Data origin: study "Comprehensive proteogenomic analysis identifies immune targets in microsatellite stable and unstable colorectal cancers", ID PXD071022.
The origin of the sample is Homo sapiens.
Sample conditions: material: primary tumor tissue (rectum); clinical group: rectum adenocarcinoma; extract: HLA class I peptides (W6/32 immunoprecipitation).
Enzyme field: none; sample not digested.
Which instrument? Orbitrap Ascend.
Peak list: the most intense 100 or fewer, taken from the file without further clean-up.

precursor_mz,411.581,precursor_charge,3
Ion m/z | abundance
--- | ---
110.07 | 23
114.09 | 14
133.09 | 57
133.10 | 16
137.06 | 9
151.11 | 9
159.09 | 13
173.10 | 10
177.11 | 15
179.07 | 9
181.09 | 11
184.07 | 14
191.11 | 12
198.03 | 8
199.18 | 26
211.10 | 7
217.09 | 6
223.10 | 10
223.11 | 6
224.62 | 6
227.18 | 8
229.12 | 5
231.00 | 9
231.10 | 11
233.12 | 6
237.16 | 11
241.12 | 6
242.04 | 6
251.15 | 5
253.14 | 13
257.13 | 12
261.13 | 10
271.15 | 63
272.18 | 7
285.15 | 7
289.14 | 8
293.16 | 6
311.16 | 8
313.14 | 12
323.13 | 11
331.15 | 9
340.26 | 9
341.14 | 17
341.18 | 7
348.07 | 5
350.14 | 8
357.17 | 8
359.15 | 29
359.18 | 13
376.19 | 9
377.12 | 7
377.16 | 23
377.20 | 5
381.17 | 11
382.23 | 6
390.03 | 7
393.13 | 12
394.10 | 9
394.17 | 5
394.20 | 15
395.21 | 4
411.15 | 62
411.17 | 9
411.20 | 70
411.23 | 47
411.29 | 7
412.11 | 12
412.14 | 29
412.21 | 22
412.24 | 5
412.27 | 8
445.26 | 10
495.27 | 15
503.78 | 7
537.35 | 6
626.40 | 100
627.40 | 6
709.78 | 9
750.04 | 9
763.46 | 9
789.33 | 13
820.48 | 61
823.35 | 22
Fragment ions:
626.40 → y6
763.46 → y7 +H
382.23 → y7²⁺
820.48 → y8 +G
503.78 → y9²⁺ +W
227.18 → b2 +LL
495.27 → y9-NH3²⁺
199.18 → a2
381.17 → int(WGH)
537.35 → int(PRVAL)
110.07 → imm(H)
159.09 → imm(W)
627.40 → y6 iso1
ID: LLWGHPRVALA (prob. 90%)
PTMs: none; Molecular formula: C59H93N17O12; Monoisotopic mass: 1231.7190 Da; Cleavages seen: 4 of 10; Order taken from the database: P6-A11